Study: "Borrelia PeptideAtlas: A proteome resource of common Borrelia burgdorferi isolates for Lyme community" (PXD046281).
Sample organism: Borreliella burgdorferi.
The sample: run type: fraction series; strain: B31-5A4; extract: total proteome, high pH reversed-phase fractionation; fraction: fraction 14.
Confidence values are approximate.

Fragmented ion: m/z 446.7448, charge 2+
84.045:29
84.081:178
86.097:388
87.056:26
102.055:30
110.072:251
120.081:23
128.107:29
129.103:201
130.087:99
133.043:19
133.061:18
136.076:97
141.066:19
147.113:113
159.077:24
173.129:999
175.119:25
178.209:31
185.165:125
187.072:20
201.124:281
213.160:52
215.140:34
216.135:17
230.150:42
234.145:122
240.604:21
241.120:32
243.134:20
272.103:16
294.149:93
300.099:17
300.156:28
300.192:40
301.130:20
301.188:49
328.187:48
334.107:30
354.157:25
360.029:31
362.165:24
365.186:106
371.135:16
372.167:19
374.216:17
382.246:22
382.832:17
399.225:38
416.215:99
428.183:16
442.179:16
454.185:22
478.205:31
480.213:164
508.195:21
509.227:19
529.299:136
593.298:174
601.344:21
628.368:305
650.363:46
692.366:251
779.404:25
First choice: SIVIDAM(ox)K (near certain)
PTMs: oxidation on M7
Backbone bonds with an ion: 6 of 7
Measured neutral mass: 891.475 Da
Order not fixed by the main ion series: S1-I2
Assigned peaks:
  84.081 K-NH3 immonium
  86.097 L/I immonium
  129.103 y1-H2O
  130.087 y1-NH3
  147.113 y1
  159.077 int DA-CO
  173.129 a2
  185.165 int IV-CO
  187.072 int DA
  201.124 b2
  213.160 int IV
  230.150 y2-CH4SO
  294.149 y2
  300.156 int IDA
  300.192 b3
  301.188 y3-CH4SO
  328.187 int VID
  334.107 int DAM(ox)
  365.186 y3
  399.225 int VIDA
  416.215 y4-CH4SO
  480.213 y4
  529.299 y5-CH4SO
  593.298 y5
  628.368 y6-CH4SO
  692.366 y6